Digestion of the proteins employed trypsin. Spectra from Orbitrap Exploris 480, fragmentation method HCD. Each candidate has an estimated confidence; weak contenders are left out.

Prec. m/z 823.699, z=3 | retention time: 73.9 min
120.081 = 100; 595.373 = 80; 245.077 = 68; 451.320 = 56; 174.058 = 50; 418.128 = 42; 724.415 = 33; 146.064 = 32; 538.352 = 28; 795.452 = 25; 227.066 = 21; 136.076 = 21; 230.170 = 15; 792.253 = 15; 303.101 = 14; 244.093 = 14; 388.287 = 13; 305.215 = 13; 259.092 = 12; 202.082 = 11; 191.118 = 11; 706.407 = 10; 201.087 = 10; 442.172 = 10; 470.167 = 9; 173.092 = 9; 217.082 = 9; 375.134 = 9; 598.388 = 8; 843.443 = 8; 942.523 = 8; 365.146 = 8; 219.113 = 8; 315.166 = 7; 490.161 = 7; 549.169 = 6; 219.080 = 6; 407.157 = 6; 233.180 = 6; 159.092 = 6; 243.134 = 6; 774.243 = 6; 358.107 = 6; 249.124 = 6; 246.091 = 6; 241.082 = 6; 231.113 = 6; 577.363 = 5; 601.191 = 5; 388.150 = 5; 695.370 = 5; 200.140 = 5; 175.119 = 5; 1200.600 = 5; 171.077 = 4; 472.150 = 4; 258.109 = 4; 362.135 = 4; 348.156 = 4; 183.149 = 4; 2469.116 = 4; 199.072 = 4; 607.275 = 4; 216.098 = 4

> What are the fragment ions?
120.081 [imm. F] | 595.373 [y3+] | 245.077 [internal-ED] | 451.320 [y1+] | 174.058 [b1+] | 418.128 [b3+] | 724.415 [y4+] | 146.064 [a1+] | 538.352 [y2+] | 795.452 [y5+] | 227.066 [internal-ED-H2O] | 136.076 [imm. Y] | 792.253 [b6+] | 303.101 [b2+] | 244.093 [internal-NE] | 305.215 [whole tag] | 259.092 [internal-EE] | 202.082 [internal-SN] | 191.118 [internal-FA-CO] | 706.407 [y4-H2O+] | 201.087 [internal-AE] | 173.092 [internal-AE-CO] | 217.082 [internal-ED-CO] | 375.134 [internal-MNE] | 942.523 [y6+] | 365.146 [internal-YSN] | 219.113 [internal-FA] | 315.166 [internal-SNI] | 490.161 [internal-EDMN] | 549.169 [b4+] | 407.157 [internal-NEY] | 243.134 [internal-IE] | 774.243 [b6-H2O+] | 246.091 [internal-MN] | 241.082 [internal-EE-H2O] | 577.363 [y3-H2O+] | 1200.600 [y8+] | 258.109 [internal-AEG] | 348.156 [internal-EFA] | 216.098 [internal-NE-CO]

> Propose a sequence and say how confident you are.
- (+42.01)-MEDMNEYSNIEEFAEGSK(+304.21) 0.99

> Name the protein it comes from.
Heterogeneous nuclear ribonucleoprotein D-like (HNRNPDL, O14979), residues 120 to 137.